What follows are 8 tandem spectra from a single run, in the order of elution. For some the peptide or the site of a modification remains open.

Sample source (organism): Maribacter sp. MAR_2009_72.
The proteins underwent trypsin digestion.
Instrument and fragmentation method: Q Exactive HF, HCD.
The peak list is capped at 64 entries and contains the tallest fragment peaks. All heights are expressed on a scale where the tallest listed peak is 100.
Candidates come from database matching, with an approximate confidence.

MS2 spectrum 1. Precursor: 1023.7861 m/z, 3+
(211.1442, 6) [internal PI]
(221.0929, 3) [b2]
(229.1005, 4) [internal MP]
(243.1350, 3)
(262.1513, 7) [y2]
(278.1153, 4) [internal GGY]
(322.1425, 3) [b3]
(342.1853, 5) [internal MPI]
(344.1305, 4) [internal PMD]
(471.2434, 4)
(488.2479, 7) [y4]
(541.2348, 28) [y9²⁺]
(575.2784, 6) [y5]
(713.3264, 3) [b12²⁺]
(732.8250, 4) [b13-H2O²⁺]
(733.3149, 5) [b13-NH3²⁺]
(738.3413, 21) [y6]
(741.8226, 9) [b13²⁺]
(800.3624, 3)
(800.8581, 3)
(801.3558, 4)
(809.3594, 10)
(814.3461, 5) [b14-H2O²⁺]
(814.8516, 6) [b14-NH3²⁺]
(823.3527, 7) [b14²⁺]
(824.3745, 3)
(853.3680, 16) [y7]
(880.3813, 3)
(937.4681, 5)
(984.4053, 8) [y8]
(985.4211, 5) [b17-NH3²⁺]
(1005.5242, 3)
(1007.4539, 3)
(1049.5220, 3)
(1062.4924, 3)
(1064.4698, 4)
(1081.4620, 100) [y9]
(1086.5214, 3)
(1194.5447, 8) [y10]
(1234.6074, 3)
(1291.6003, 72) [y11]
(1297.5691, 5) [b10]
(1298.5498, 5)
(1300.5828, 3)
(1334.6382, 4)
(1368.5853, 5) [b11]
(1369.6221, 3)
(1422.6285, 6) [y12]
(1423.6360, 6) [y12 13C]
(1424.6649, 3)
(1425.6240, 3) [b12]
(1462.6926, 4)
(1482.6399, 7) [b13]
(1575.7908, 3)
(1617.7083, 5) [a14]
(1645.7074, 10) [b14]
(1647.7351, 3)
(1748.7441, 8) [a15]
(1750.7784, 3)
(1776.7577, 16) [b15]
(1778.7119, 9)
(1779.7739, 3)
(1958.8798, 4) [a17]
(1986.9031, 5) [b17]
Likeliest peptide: YGTFDWNREQAGGYMPIPMDYSPESR selected as M+2 (prob. 0.99)
Elemental formula: C136H191N35O43S2

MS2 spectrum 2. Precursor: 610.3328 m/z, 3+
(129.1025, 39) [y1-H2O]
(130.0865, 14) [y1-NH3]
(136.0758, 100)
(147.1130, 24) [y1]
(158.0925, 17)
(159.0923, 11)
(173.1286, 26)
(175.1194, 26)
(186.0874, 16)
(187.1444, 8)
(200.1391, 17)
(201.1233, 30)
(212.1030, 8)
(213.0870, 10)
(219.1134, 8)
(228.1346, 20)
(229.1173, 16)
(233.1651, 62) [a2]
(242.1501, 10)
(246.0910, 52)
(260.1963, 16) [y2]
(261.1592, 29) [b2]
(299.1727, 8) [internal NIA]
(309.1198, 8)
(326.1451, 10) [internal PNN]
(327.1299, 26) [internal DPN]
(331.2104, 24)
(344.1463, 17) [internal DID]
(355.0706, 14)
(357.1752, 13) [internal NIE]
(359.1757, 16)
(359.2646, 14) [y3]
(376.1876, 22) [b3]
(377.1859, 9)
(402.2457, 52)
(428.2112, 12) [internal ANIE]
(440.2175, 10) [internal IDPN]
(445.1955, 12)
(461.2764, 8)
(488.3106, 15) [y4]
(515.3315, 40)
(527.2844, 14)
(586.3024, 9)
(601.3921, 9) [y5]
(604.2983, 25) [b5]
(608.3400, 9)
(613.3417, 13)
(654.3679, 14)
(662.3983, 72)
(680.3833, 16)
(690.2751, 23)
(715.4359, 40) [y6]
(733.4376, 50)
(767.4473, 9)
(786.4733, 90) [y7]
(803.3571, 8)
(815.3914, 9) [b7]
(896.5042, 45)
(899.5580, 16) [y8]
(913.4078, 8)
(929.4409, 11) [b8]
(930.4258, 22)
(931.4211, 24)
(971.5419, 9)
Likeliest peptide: FLDIDPNNIANIEVLK selected as M+1 (prob. 0.60) or FLDIDPNN[+0.9840]IANIEVLK (prob. 0.30) or FLDIDPN[+0.9840]NIANIEVLK (prob. 0.10)
Deamidation and a 13C precursor both add about 1 Da.

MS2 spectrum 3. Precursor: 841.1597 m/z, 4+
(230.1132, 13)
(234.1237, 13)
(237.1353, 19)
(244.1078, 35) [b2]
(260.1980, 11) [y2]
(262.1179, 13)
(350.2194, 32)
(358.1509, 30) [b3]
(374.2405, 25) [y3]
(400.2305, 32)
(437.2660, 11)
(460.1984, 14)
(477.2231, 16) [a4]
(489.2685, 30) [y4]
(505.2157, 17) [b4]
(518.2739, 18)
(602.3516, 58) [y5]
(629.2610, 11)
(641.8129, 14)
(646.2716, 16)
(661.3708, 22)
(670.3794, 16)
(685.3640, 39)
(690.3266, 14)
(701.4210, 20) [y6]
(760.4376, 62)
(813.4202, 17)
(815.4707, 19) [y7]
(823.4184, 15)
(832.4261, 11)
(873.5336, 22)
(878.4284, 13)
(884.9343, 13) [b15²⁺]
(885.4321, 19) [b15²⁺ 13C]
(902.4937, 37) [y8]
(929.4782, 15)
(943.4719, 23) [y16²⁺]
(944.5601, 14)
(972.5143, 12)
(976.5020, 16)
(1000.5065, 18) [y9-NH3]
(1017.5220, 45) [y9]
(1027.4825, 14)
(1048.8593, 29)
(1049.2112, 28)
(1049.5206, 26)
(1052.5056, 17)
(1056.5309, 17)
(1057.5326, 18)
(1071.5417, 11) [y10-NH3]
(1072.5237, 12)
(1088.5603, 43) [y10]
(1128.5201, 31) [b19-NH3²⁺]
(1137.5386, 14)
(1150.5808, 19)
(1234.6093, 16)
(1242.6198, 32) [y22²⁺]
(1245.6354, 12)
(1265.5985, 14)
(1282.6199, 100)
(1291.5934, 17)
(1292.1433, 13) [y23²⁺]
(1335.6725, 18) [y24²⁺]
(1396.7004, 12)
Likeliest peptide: WGNFWSVGGAWNIHREDFLADSNVIDNLK selected as M+1 (prob. 0.75) or WGNFWSVGGAWN[+0.9840]IHREDFLADSNVIDNLK (prob. 0.20)
Deamidation and a 13C precursor both add about 1 Da.

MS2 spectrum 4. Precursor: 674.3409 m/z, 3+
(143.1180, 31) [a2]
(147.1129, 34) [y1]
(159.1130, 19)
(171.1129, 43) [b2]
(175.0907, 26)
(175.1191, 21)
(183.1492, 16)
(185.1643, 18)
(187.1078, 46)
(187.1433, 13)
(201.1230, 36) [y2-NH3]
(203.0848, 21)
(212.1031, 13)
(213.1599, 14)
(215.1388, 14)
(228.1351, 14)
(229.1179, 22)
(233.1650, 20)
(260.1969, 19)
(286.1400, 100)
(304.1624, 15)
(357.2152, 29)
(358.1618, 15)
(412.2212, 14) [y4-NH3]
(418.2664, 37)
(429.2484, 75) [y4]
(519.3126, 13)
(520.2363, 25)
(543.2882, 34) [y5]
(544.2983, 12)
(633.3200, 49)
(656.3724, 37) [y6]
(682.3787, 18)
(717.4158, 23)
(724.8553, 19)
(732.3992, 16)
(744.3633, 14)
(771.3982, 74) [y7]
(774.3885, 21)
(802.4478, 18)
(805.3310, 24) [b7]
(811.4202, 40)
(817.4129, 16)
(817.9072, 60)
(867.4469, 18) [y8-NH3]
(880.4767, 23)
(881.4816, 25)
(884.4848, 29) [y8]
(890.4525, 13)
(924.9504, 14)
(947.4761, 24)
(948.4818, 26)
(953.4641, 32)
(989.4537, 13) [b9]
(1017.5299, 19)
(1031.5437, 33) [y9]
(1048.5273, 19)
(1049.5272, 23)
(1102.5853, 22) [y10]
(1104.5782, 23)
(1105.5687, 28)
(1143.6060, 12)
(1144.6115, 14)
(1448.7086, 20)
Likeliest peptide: VAEDENFLAFLDINPNAK selected as M+1 (prob. 0.99)
Elemental formula: C91H138N22O30

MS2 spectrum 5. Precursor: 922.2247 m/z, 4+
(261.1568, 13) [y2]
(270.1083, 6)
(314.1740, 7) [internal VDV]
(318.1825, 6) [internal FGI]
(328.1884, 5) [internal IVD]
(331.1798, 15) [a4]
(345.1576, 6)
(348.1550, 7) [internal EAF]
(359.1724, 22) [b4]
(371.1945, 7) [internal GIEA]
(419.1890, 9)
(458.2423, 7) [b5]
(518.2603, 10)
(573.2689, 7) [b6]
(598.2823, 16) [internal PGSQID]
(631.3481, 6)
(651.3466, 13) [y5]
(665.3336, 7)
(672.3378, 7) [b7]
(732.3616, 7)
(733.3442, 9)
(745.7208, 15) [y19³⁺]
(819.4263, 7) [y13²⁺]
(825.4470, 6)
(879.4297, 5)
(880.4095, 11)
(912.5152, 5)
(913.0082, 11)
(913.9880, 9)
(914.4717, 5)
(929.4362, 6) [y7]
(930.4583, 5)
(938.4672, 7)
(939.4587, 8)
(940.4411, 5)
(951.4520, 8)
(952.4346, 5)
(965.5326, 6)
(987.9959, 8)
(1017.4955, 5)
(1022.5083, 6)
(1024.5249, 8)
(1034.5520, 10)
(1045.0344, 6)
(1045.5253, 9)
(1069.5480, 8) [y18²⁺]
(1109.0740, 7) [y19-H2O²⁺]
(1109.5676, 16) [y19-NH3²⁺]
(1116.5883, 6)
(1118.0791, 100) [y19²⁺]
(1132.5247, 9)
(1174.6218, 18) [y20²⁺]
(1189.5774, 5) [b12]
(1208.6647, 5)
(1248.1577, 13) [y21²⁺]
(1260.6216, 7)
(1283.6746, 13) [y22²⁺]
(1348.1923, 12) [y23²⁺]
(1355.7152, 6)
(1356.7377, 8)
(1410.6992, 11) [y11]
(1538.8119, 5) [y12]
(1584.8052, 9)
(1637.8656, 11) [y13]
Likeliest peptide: GGMIVDVFGIEAFLPGSQIDVKPIRDYDQYVNK selected as M+2 (prob. 0.99)
Elemental formula: C168H259N41O50S

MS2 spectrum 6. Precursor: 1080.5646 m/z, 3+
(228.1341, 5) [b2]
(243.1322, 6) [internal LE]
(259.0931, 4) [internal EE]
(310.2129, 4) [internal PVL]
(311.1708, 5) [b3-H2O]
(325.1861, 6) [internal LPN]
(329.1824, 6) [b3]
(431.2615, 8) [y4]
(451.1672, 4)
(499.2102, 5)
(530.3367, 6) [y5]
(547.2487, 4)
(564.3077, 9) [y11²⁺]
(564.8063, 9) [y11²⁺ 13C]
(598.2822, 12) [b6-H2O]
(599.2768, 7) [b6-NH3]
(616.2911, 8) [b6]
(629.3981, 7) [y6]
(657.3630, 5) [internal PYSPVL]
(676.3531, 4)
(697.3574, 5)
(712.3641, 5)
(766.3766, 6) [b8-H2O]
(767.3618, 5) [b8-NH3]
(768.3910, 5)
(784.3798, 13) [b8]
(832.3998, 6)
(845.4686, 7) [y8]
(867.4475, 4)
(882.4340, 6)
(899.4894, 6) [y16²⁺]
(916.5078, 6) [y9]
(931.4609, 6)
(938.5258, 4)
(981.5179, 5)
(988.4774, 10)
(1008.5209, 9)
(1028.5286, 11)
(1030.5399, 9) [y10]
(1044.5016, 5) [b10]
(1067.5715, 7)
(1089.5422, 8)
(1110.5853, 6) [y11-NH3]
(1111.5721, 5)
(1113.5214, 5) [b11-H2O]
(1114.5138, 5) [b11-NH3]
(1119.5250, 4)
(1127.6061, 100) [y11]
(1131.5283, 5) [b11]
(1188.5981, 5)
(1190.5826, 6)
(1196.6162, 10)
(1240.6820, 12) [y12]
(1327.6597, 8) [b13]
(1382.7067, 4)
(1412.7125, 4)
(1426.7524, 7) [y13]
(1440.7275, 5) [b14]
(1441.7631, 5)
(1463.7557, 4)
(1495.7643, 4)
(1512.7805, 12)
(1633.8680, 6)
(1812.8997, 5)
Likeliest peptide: INTADTPAPYSPVLLEEWLPNATDVVNAVK selected as M+2 (prob. 0.99)
Elemental formula: C147H229N35O47

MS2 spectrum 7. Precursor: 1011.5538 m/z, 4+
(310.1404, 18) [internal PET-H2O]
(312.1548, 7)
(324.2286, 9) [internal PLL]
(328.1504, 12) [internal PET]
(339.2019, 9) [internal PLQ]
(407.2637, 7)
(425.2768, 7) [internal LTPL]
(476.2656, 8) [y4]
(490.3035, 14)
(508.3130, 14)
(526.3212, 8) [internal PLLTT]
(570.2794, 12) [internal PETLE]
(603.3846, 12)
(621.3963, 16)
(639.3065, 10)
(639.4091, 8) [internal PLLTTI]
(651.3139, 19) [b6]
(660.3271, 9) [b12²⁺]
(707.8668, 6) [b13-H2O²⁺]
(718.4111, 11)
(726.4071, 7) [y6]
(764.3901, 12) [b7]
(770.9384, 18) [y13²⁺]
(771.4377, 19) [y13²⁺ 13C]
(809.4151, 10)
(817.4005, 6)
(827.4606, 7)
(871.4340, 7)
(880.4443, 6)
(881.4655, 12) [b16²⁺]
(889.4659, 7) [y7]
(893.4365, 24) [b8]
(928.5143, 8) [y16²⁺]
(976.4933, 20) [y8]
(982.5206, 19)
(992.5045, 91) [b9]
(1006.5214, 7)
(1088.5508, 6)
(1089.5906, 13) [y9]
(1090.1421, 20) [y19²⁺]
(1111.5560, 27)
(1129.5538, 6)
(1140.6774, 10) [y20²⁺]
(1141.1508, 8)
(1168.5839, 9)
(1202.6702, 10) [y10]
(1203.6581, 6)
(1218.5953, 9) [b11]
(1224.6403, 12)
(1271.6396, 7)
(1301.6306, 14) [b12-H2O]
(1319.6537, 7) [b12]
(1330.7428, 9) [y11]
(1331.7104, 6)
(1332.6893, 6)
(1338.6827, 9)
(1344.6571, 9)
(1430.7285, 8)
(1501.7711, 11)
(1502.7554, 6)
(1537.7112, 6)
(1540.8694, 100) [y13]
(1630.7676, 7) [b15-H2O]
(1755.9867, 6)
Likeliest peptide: DLADHVIEVPETLESLTPLLTTIPLQLLSYHIAVMR selected as M+2 (prob. 0.90)
Elemental formula: C184H302N44O55S

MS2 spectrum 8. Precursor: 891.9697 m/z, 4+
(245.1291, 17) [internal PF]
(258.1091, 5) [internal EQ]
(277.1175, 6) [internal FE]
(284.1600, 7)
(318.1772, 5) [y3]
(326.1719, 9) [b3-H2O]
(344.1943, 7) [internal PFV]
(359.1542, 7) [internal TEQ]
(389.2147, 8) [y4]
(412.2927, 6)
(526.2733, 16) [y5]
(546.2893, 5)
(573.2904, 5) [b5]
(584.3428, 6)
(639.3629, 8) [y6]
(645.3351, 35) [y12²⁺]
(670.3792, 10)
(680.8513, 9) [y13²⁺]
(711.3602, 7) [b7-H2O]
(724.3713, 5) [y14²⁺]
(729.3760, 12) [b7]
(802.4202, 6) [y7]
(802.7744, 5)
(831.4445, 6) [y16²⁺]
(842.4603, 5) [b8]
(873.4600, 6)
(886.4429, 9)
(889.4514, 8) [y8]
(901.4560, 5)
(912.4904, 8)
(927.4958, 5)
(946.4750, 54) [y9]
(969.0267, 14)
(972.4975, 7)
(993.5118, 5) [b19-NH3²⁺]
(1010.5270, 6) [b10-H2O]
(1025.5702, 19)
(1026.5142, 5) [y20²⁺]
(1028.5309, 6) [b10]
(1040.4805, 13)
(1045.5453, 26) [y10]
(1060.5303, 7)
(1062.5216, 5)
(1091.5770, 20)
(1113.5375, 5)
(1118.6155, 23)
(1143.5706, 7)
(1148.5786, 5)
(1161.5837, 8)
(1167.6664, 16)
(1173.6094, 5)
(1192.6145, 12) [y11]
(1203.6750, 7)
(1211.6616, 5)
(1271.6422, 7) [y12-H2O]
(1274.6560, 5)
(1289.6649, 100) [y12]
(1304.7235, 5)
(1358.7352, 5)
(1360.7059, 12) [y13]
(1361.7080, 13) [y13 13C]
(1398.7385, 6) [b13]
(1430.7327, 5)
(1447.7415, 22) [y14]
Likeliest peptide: LTEQTGVIGEKIEIGGFETLSAPFVGSYIHAGNK selected as M+2 (prob. 0.99)
Elemental formula: C161H252N40O51